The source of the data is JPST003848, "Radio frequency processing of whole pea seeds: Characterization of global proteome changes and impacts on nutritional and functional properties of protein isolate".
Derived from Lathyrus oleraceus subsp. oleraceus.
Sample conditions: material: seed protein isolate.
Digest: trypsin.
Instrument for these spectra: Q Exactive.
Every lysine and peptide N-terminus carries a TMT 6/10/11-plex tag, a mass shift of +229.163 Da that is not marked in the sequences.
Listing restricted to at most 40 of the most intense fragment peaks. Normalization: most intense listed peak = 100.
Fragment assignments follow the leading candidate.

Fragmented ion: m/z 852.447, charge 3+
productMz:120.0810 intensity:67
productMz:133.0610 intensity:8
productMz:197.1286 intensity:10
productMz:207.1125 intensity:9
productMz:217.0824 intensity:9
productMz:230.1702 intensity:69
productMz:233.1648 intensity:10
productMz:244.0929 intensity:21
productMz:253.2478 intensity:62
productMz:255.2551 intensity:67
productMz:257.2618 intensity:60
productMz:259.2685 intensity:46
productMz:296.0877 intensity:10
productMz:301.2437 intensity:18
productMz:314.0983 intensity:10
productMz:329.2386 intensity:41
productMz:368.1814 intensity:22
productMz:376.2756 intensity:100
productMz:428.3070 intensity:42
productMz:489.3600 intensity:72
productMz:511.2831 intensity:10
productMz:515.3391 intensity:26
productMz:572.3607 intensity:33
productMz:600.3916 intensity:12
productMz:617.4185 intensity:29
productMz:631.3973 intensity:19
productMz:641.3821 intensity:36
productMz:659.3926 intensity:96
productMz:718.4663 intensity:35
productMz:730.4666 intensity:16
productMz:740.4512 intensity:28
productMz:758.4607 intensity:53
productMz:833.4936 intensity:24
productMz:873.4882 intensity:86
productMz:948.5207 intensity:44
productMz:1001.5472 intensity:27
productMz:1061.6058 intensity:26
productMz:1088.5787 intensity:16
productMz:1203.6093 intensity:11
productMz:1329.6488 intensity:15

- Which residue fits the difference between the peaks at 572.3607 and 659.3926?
  The gap is 87.0319, which matches serine (S), residue mass 87.0320.

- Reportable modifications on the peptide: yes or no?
  No.

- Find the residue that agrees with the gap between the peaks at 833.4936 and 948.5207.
  The gap equals 115.0271 and corresponds to aspartate (D), which has a residue mass of 115.0269.

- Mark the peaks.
  376.2756	y1 +K
489.3600	y2 +L
617.4185	y3 +Q
718.4663	y4 +T
833.4936	y5 +D
948.5207	y6 +D
1061.6058	y7 +L
329.2386	b1 +V
428.3070	b2 +V
515.3391	b3 +S
572.3607	b4 +G
659.3926	b5 +S
758.4607	b6 +V
873.4882	b7 +D
1001.5472	b8 +Q
1088.5787	b9 +S
1203.6093	b10 +D
600.3916	y3-NH3
641.3821	b5-H2O
740.4512	b6-H2O
1329.6488	b12-H2O
301.2437	a1
631.3973	a5
730.4666	a6
217.0824	internal DT
244.0929	internal DQ
120.0810	imm F
230.1702	whole tag

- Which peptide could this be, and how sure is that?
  {"VVSGSVDQSDGSFLDDTQLK": 0.99}

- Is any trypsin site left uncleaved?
  The peptide contains none.

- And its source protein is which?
  Ferredoxin (KIW84_074410, A0A9D4VU09, Pisum sativum), residues 110 to 129.

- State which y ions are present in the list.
  y1, y2, y3, y4, y5, y6 and y7.